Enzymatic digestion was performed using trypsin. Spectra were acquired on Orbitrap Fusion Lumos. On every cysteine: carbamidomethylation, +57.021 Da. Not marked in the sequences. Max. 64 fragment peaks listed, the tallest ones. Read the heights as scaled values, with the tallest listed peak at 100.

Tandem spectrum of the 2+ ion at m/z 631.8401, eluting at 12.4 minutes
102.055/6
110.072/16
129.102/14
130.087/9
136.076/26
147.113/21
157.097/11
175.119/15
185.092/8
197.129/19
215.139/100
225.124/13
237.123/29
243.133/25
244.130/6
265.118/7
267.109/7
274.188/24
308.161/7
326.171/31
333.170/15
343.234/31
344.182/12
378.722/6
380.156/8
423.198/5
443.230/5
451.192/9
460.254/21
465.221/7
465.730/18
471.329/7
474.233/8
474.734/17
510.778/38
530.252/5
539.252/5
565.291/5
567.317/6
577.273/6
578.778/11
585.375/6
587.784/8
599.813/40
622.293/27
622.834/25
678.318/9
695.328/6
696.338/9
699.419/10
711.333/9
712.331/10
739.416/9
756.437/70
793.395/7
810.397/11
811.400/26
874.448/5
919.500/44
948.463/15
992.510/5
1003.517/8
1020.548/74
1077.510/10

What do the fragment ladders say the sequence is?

Taking the precursor at m/z 631.8401 with its charge of 2+, we get a neutral mass of 1261.666 Da.

Take water plus a proton (19.018) as the start and read the y series from the C-terminus:
y1 147.113: +128.095 = K
y3 343.234: +196.121 = perhaps P + V (order unknown)
y4 471.329: +128.095 = K
y5 585.375: +114.046 = N
y6 699.419: +114.044 = N
y7 756.437: +57.018 = G
y8 919.500: +163.063 = Y
y9 1020.548: +101.048 = T
Last y ion to MH+: 242.12 = perhaps E + L/I, or K + N (order unknown)

b-ion series, N-terminus onward, starting at 1.007 (a proton):
b2 243.133: +242.126 = perhaps E + L/I, or K + N (order unknown)
b3 344.182: +101.049 = T

That gives {242.126}TYGNNK{196.121}K; these steps do not settle the rest.

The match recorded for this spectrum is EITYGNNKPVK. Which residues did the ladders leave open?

EI accounts for the 242.126 gap (calc. 242.127).
PV accounts for the 196.121 gap (calc. 196.121).
Whole peptide: calculated 1261.667 Da, measured 1261.666.

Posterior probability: 99%
Identified fragments: a1 102.055, y1-H2O 129.102, y1-NH3 130.087, imm Y 136.076, y1 147.113, internal PV 197.129, a2 215.139, b2-H2O 225.124, internal TY-CO 237.123, b2 243.133, internal TY 265.118, b3-H2O 326.171, y3 343.234, b3 344.182, y7^2+ 378.722, y8^2+ 460.254, y4 471.329, y9^2+ 510.778, y10^2+ 567.317, y5 585.375, precursor-H2O^2+ 622.834, y6 699.419, y7-NH3 739.416, y7 756.437, y8 919.500, y9-NH3 1003.517, y9 1020.548